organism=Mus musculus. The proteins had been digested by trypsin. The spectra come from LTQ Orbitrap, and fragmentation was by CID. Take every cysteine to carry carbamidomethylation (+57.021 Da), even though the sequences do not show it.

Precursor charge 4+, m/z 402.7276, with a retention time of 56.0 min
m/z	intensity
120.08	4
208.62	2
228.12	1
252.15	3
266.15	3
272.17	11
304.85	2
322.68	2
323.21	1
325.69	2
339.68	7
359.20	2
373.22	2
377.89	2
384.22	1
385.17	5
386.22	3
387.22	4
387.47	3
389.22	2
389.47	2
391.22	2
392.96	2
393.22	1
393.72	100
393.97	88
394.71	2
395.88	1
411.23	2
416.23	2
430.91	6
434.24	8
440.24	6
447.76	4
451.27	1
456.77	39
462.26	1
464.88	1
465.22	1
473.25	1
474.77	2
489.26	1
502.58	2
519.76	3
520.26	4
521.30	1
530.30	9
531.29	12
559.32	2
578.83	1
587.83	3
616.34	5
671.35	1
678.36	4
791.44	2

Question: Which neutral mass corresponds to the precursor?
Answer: Neutral mass = 4 × (m/z − 1.00728) = 1606.881 Da.

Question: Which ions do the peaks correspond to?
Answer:
120.08	Imm-F
208.62	y4++
228.12	y5-H2O++
266.15	b5-H2O++
272.17	y2
304.85	y9+++
323.21	int. PKP
339.68	b6-H2O++
359.20	y3
384.22	int. KPTG
386.22	y11+++
391.22	y8-H2O++
416.23	y4
434.24	b4-H2O
447.76	y9-H2O++
456.77	y9++
473.25	y5
521.30	y10-H2O++
530.30	y10++
531.29	b5-H2O
559.32	b10-H2O++
578.83	y11++
587.83	b11-H2O++
616.34	b12-H2O++
671.35	y7
678.36	b6-H2O
791.44	b7-H2O

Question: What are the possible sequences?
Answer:
* EPKPPFLKPTGGSPR (confidence 99%)

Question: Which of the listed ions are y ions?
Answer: y2, y3, y4, y5, y7, y9, y10 and y11.